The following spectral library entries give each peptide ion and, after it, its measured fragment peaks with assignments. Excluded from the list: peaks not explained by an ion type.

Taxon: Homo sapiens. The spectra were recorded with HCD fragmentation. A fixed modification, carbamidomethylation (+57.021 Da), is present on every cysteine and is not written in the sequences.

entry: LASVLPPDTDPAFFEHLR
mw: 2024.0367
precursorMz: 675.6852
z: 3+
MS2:
157.133 | 282 a2,
159.113 | 170 int(SV-CO),
175.119 | 177 y1,
185.092 | 77 int(PD-CO),
185.128 | 438 b2,
187.108 | 299 int(SV),
213.087 | 234 int(PD),
240.134 | 107 int(ASV-H2O),
254.149 | 372 b3-H2O,
258.145 | 105 int(ASV),
267.148 | 271 int(FF-CO),
272.160 | 104 b3,
277.118 | 77 int(FE),
295.144 | 82 int(FF),
353.218 | 245 b4-H2O,
429.162 | 260 int(PDTD),
508.770 | 173 y8^2,
526.213 | 528 int(PPDTD),
701.367 | 180 y5,
722.844 | 216 y12^2,
771.372 | 886 y13^2,
848.436 | 204 y6,
1016.528 | 999 y8,
1347.638 | 97 y11,
1444.670 | 103 y12,
1445.683 | 180 y12 isotope
Certainty: 99%

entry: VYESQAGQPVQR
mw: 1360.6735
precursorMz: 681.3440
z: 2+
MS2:
136.076 | 368 imm Y,
175.119 | 230 y1,
216.098 | 88 int(SQ),
235.144 | 801 a2,
263.138 | 672 b2,
293.113 | 92 int(YE),
303.177 | 111 y2,
392.181 | 245 b3,
499.297 | 982 y4,
627.357 | 88 y5,
678.308 | 64 b6,
684.378 | 999 y6,
755.415 | 991 y7,
863.384 | 58 b8,
866.445 | 58 y8-NH3,
883.473 | 344 y8,
970.506 | 800 y9,
1059.505 | 57 b10,
1099.548 | 621 y10
Certainty: 99%